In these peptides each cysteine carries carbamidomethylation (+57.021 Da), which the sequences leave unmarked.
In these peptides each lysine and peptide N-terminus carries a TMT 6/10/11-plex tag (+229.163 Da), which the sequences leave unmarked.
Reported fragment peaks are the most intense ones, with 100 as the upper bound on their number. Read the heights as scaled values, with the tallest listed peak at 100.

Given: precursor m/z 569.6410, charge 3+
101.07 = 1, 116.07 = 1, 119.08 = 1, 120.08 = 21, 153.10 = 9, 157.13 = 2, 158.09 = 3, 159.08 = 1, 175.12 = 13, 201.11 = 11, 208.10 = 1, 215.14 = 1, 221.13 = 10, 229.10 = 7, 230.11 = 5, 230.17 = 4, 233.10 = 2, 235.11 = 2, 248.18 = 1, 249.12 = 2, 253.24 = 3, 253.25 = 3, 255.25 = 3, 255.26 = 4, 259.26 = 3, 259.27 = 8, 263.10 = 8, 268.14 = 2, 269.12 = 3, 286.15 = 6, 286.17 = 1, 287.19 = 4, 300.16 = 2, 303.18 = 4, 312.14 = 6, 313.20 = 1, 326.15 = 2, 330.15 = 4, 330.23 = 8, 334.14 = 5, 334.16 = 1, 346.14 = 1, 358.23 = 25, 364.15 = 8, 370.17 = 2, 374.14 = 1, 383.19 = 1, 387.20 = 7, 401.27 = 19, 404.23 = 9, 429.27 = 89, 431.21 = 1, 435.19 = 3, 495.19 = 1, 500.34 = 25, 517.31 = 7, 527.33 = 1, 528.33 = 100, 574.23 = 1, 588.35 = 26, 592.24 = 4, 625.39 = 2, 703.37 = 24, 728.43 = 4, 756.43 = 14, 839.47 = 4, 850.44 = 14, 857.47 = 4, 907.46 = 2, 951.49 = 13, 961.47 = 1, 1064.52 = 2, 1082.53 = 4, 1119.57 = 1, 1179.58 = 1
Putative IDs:
1. GAAVPMTFDAITQR (prob. 0.99)
Modifications: only the fixed ones
Formula: C72[13C]4H124N19[15N]O22S
Calculated monoisotopic mass: 1705.9024 Da
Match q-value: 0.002
Termini: one end was not made by the enzyme
Marked peaks: 101.07 -> imm. Q; 120.08 -> imm. F; 158.09 -> y1-NH3; 175.12 -> y1; 201.11 -> internal-PM-CO; 215.14 -> internal-IT; 221.13 -> internal-TF-CO; 229.10 -> internal-PM; 230.11 -> internal-TQ; 230.17 -> whole tag; 233.10 -> internal-MT; 235.11 -> internal-FD-CO; 249.12 -> internal-TF; 263.10 -> internal-FD; 286.15 -> y2-NH3; 286.17 -> internal-AIT; 287.19 -> b1; 300.16 -> internal-DAI; 303.18 -> y2; 312.14 -> internal-PMT-H2O; 330.15 -> internal-PMT; 330.23 -> a2; 334.14 -> internal-FDA; 346.14 -> internal-TFD-H2O; 358.23 -> b2; 364.15 -> internal-TFD; 387.20 -> y3-NH3; 401.27 -> a3; 404.23 -> y3; 429.27 -> b3; 435.19 -> internal-TFDA; 495.19 -> internal-MTFD; 500.34 -> a4; 517.31 -> y4; 528.33 -> b4; 588.35 -> y5; 592.24 -> internal-PMTFD; 625.39 -> b5; 703.37 -> y6; 728.43 -> a6; 756.43 -> b6; 839.47 -> b7-H2O; 850.44 -> y7; 857.47 -> b7; 951.49 -> y8; 1064.52 -> y9-H2O; 1082.53 -> y9; 1119.57 -> b9; 1179.58 -> y10

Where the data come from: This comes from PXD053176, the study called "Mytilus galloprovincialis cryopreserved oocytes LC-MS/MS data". Source organism: Mytilus galloprovincialis. Sample conditions: material: oocytes; multiplexed conditions: seawater control, DMSO 1.5 M, ethylene glycol 1.5 M, each cryoprotectant with flash freezing or monitored slow freezing; fraction: 6. Protein digestion was performed with trypsin. Data acquired on LTQ Orbitrap Elite.